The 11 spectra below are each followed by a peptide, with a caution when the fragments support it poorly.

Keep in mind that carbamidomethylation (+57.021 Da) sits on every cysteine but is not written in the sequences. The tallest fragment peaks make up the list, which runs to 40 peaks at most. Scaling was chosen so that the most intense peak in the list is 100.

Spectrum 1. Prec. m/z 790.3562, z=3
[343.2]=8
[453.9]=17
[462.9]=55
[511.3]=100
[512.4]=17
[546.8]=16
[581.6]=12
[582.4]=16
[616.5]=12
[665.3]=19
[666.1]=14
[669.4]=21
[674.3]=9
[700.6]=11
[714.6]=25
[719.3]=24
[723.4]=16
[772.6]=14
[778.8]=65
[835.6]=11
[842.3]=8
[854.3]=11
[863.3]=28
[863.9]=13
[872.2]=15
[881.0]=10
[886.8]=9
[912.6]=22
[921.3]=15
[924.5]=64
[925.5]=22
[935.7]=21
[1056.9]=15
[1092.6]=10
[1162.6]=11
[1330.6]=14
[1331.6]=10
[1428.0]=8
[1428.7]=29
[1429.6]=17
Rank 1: QELESLRSS(ph)S(ph)PAPASSAPAPAR
Reliability: 55%
Close rivals: QELESLRS(ph)SS(ph)PAPASSAPAPAR [10%]; QELES(ph)LRSSS(ph)PAPASSAPAPAR [10%]; QELES(ph)LRS(ph)SSPAPASSAPAPAR [10%]
Assigned peaks (best match): [(343.2, "y3"), (511.3, "y5"), (582.4, "y6"), (669.4, "y7"), (924.5, "y10"), (462.9, "y10(2+)"), (1092.6, "y12"), (546.8, "y12(2+)"), (835.6, "y16(2+)"), (935.7, "y18(2+)"), (1056.9, "y20(2+)"), (723.4, "b12(2+)"), (581.6, "y13-H3PO4(2+)"), (886.8, "y18-H3PO4(2+)"), (674.3, "b12-H3PO4(2+)"), (881.0, "b17-H3PO4(2+)"), (512.4, "y5 iso1")]

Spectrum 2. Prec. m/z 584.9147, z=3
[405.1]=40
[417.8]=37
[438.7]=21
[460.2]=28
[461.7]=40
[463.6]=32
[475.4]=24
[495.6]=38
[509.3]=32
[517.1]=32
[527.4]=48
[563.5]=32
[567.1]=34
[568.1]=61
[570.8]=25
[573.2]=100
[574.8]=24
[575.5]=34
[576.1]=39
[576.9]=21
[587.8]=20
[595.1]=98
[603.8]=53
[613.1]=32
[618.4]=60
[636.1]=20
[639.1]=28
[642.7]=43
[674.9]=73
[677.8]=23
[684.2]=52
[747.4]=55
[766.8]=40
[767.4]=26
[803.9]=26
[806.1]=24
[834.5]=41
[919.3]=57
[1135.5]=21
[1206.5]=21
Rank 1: GSGS(ph)PEPGGLSEAAAEEK
Reliability: 75%
Close rivals: GS(ph)GSPEPGGLSEAAAEEK [15%]
Assigned peaks (best match): [(405.1, "y3"), (618.4, "y6"), (747.4, "y7"), (834.5, "y8"), (417.8, "y8(2+)"), (595.1, "b6"), (806.1, "b9"), (919.3, "b10"), (460.2, "b10(2+)"), (1135.5, "b12"), (568.1, "b12(2+)"), (1206.5, "b13"), (603.8, "b13(2+)"), (639.1, "b14(2+)"), (674.9, "b15(2+)"), (803.9, "b17(2+)"), (570.8, "y12-H2O(2+)"), (767.4, "y15-H2O(2+)")]

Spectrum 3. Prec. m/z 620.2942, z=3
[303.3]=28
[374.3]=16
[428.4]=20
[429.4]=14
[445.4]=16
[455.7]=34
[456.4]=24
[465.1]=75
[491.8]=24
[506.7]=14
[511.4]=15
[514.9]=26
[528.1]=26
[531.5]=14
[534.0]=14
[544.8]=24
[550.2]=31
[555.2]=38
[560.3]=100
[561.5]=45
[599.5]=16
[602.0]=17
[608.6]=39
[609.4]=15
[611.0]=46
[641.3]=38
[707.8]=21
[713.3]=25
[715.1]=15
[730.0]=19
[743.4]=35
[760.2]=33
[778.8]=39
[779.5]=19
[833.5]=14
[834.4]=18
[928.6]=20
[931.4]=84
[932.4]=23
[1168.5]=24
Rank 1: APTAS(ph)PTGPAPASLDAAQR
Reliability: 65%
Close rivals: APTASPT(ph)GPAPASLDAAQR [20%]; APT(ph)ASPTGPAPASLDAAQR [5%]
Assigned peaks (best match): [(303.3, "y2"), (374.3, "y3"), (445.4, "y4"), (560.3, "y5"), (928.6, "y9"), (465.1, "y9(2+)"), (931.4, "b10"), (514.9, "b11(2+)"), (550.2, "b12(2+)"), (707.8, "b15(2+)"), (743.4, "b16(2+)"), (778.8, "b17(2+)"), (833.5, "b10-H3PO4"), (1168.5, "b13-H2O"), (544.8, "b13-H3PO4(2+)"), (641.3, "b14-H2O(2+)"), (730.0, "b17-H3PO4(2+)"), (760.2, "y15(2+) or y7"), (932.4, "b10 iso1")]

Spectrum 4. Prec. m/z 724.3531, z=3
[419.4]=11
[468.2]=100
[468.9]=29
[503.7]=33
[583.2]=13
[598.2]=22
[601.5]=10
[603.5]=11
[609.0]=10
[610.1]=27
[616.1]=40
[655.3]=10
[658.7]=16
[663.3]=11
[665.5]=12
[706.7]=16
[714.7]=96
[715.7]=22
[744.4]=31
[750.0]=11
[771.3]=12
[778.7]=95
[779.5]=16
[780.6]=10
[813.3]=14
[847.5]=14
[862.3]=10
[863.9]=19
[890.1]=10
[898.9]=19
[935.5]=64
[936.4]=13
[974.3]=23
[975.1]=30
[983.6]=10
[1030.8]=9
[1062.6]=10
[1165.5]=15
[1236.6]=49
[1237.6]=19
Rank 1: SSAEAGLGAGPGPLAPGS(ph)PGLATR
Reliability: 85%
Calculated mass: 2170.0420 Da
Assigned peaks: [(935.5, "y9"), (468.2, "y9(2+)"), (503.7, "y10(2+)"), (609.0, "y12(2+)"), (714.7, "y15(2+)"), (750.0, "y16(2+)"), (778.7, "y17(2+)"), (898.9, "y20(2+)"), (616.1, "b7"), (744.4, "b9"), (1165.5, "b14"), (583.2, "b14(2+)"), (1236.6, "b15"), (665.5, "y15-H3PO4(2+)"), (890.1, "y20-H2O(2+)"), (598.2, "b7-H2O"), (655.3, "b8-H2O"), (610.1, "b15-H2O(2+)"), (847.5, "b20-H2O(2+)"), (863.9, "b21-H3PO4(2+) or y19(2+)"), (936.4, "y9 iso1"), (1237.6, "b15 iso1")]

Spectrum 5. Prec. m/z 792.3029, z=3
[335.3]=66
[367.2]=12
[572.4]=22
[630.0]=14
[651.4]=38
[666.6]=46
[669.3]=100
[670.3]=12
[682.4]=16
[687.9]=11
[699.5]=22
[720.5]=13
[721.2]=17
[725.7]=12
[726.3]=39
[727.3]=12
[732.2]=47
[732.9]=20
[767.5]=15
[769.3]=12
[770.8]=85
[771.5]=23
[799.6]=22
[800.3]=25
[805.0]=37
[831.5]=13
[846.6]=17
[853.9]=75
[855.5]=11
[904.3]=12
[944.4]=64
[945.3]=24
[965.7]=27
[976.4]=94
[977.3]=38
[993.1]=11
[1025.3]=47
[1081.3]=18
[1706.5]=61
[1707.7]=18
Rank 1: LQVVEES(ph)DS(ph)EEDDAPPGDQR
Reliability: 60%
Assigned peaks: [(572.4, "y5"), (669.3, "y6"), (335.3, "y6(2+)"), (855.5, "y8"), (1706.5, "b14"), (853.9, "b14(2+)"), (1081.3, "y10-H2O"), (767.5, "b7-H3PO4"), (630.0, "b10-H2O(2+)"), (769.3, "b13-H3PO4(2+)"), (805.0, "b14-H3PO4(2+)"), (670.3, "y6 iso1"), (1707.7, "b14 iso1")]

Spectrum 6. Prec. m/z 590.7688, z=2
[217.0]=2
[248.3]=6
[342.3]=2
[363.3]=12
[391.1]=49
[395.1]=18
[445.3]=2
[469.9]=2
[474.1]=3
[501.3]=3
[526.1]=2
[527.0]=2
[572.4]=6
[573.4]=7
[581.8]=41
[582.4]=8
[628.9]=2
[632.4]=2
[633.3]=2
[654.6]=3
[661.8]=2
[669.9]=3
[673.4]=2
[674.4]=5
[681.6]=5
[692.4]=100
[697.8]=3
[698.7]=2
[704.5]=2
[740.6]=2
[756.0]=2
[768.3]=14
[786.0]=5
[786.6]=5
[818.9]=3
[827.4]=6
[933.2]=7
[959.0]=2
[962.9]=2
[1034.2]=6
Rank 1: (pyro)-QPS(ph)LPSIM(ox)TK
Reliability: 95%
Calculated mass: 1179.5247 Da
Assigned peaks: [(248.3, "y2"), (395.1, "y3"), (692.4, "y6"), (673.4, "b6"), (933.2, "b8"), (674.4, "y6-H2O"), (391.1, "b4-H3PO4"), (768.3, "b7-H2O"), (581.8, "precursor-H2O(2+)")]

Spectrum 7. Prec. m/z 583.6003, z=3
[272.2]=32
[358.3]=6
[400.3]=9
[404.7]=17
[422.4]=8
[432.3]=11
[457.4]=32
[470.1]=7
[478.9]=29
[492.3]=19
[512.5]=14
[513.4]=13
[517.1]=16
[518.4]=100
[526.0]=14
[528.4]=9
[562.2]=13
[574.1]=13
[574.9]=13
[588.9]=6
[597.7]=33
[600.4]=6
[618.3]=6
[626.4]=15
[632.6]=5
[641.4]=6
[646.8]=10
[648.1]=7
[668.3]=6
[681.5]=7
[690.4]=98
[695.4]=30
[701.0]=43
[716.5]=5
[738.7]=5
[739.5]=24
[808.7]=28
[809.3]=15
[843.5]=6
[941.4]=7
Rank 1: HLGLAGS(ph)PQLS(ph)AGQPR
Reliability: 99%
Calculated mass: 1747.7808 Da
Assigned peaks: [(272.2, "y2"), (400.3, "y3"), (457.4, "y4"), (528.4, "y5"), (695.4, "y6"), (808.7, "y7"), (492.3, "b5"), (716.5, "b7"), (941.4, "b9"), (646.8, "b12(2+)"), (701.0, "y14-H3PO4(2+)"), (618.3, "b7-H3PO4"), (358.3, "b8-H3PO4(2+)"), (843.5, "b9-H3PO4"), (422.4, "b9-H3PO4(2+)"), (478.9, "b10-H3PO4(2+)"), (562.2, "b11-H3PO4(2+)"), (597.7, "b12-H3PO4(2+)"), (626.4, "b13-H3PO4(2+)"), (690.4, "b14-H3PO4(2+)")]

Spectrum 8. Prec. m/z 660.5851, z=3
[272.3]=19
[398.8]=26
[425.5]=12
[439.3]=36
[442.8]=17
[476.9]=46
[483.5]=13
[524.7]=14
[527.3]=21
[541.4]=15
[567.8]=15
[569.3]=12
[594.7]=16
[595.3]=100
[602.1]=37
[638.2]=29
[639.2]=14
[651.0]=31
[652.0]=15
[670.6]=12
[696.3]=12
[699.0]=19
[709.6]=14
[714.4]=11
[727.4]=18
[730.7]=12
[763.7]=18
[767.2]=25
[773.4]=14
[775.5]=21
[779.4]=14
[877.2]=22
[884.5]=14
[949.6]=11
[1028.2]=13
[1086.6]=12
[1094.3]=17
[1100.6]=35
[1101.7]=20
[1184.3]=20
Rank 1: (ac)-S(ph)DS(ph)EEDYRPTAPSAPR
Reliability: 50%
Close rivals: (ac)-SDS(ph)EEDY(ph)RPTAPSAPR [15%]; (ac)-S(ph)DSEEDY(ph)RPTAPSAPR [10%]; (ac)-SDS(ph)EEDYRPT(ph)APSAPR [5%]
Assigned peaks (best match): [(272.3, "y2"), (527.3, "y5"), (398.8, "y8(2+)"), (476.9, "y9(2+)"), (1028.2, "b7"), (1184.3, "b8"), (727.4, "b11(2+)"), (779.4, "y14-H3PO4(2+) or y8-NH3")]

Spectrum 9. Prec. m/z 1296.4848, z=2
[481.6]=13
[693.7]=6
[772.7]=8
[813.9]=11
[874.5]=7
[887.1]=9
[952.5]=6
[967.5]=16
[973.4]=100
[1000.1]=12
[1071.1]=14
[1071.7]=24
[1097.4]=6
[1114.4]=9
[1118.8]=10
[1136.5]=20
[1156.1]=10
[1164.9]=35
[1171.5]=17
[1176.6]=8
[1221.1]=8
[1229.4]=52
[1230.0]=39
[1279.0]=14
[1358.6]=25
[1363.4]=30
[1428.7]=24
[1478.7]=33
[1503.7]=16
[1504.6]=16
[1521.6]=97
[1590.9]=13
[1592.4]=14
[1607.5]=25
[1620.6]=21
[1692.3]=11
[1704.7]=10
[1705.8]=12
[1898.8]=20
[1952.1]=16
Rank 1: GLS(ph)AGLDDYVYEDNLDNDDDFM(ox)
Reliability: 99%
Calculated mass: 2590.9571 Da
Assigned peaks: [(887.1, "y7"), (1114.4, "y9"), (1229.4, "y10"), (1358.6, "y11"), (1521.6, "y12"), (1620.6, "y13"), (1898.8, "y15"), (1071.7, "b10"), (1363.4, "b12"), (1478.7, "b13"), (1705.8, "b15"), (1097.4, "y9-NH3"), (1503.7, "y12-H2O"), (481.6, "b6-H3PO4"), (874.5, "b9-H3PO4"), (973.4, "b10-H3PO4"), (1136.5, "b11-H3PO4"), (1952.1, "b18-H3PO4"), (1504.6, "y12-H2O iso1")]

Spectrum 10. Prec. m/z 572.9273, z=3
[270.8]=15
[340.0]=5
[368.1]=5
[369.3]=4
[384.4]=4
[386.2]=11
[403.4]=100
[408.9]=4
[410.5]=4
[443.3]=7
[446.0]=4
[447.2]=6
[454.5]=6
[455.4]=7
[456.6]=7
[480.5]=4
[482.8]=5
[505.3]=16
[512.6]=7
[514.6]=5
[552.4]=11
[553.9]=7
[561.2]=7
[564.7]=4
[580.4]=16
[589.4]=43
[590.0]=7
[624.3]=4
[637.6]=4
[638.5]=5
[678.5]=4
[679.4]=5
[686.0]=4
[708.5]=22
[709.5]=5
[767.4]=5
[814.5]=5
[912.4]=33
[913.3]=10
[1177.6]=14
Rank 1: S(ph)DSLRGSEPPAPGPGGR
Reliability: 60%
Close rivals: SDS(ph)LRGSEPPAPGPGGR [30%]
Assigned peaks (best match): [(386.2, "y4"), (443.3, "y5"), (270.8, "y6(2+)"), (708.5, "y8"), (403.4, "y9(2+)"), (912.4, "b8"), (553.9, "b10(2+)"), (1177.6, "b11"), (589.4, "b11(2+)"), (679.4, "b6-NH3"), (814.5, "b8-H3PO4"), (580.4, "b11-H2O(2+)"), (709.5, "y8 iso1"), (913.3, "b8 iso1")]

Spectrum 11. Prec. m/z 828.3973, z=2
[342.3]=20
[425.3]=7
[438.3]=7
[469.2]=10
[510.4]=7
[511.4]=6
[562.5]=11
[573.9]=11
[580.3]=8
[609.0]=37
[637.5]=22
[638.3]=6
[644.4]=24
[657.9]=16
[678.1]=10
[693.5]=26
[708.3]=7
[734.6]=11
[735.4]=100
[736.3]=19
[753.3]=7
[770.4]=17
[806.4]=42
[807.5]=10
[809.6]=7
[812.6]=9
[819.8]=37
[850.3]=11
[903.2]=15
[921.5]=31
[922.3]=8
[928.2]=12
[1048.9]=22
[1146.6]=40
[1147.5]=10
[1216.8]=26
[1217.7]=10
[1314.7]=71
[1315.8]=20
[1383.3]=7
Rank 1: AAGAAPAPATAAPAGPAS(ph)R
Reliability: 99%
Calculated mass: 1654.7828 Da
Assigned peaks: [(638.3, "y6"), (735.4, "y7"), (806.4, "y8"), (1146.6, "y12"), (573.9, "y12(2+)"), (1217.7, "y13"), (1314.7, "y14"), (657.9, "y14(2+)"), (693.5, "y15(2+)"), (921.5, "b12"), (469.2, "y5-H3PO4"), (637.5, "y7-H3PO4"), (1216.8, "y14-H3PO4"), (609.0, "y14-H3PO4(2+)"), (644.4, "y15-H3PO4(2+)"), (342.3, "b5 or y2"), (819.8, "precursor-H2O(2+)"), (736.3, "y7 iso1"), (807.5, "y8 iso1"), (922.3, "b12 iso1"), (1147.5, "y12 iso1"), (1315.8, "y14 iso1")]

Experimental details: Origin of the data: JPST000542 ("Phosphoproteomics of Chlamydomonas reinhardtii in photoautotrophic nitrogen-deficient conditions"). Phosphopeptide-enriched digests of Chlamydomonas cells analysed by LC-MS/MS on an LTQ Orbitrap. Proteins were digested with trypsin. Mass spectrometer used: LTQ Orbitrap. Fragments were measured at unit resolution, so match them within 0.5 m/z.